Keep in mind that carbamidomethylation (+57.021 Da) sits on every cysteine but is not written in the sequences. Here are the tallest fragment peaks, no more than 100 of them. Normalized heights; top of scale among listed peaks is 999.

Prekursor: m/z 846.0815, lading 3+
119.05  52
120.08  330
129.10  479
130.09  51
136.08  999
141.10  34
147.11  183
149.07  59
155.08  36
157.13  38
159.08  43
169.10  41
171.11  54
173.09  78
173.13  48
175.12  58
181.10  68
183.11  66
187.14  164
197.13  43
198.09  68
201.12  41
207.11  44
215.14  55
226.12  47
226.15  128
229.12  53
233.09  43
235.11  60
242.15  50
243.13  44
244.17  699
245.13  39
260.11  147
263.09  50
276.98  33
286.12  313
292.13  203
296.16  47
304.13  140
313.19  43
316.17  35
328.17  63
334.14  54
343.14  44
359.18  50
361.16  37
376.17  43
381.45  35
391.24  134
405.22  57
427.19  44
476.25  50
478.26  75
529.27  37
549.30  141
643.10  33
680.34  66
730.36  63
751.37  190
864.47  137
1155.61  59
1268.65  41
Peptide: ATMMLTVGGTAYAIYQLAMASFPK - secure
Calculated mass: 2535.2576 Da
Precursor error: -13.7 ppm
Bonds covered: 10 of 23
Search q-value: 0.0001
Protein: Cytochrome c oxidase subunit 7A2, mitochondrial (A0ABI7XI52)
Residues: 27-50
Organism: Felis catus
Residues the ladder does not order: A1-T2, M4-Q16
Peak assignments: immonium F = 120.08, y(1)-H2O = 129.10, y(1)-NH3 = 130.09, immonium Y = 136.08, y(1) = 147.11, b(2)-H2O = 155.08, int(GT) = 159.08, b(2) = 173.09, int(TV-CO) = 173.13, int(TV-H2O) = 183.11, int(LT-CO) = 187.14, int(LT-H2O) = 197.13, int(TV) = 201.12, int(AY-CO) = 207.11, int(LT) = 215.14, y(2)-H2O = 226.15, int(TM) = 233.09, int(AY) = 235.11, int(QL) = 242.15, y(2) = 244.17, int(FP) = 245.13, int(MM) = 263.09, b(3)-H2O = 286.12, int(YQ) = 292.13, b(3) = 304.13, int(QLA) = 313.19, int(AMAS) = 361.16, int(MML) = 376.17, y(3) = 391.24, int(IYQ) = 405.22, int(AIYQ) = 476.25, y(4) = 478.26, y(5) = 549.30, y(6) = 680.34, b(7)-H2O = 730.36, y(7) = 751.37, y(8) = 864.47

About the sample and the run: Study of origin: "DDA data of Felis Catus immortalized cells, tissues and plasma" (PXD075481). Species: Felis catus. Tissue homogenized in 8 M urea, reduced (TCEP), alkylated (iodoacetamide), trypsin digested, C18 cleaned; nanoLC DDA on Q Exactive HF, mostly 4 h gradients, three replicate runs per tissue. Sample details: material: brain tissue; health: healthy. Peptides were produced with trypsin as the protease. Mass spectrometer: Q Exactive HF. Fragmentation method: HCD.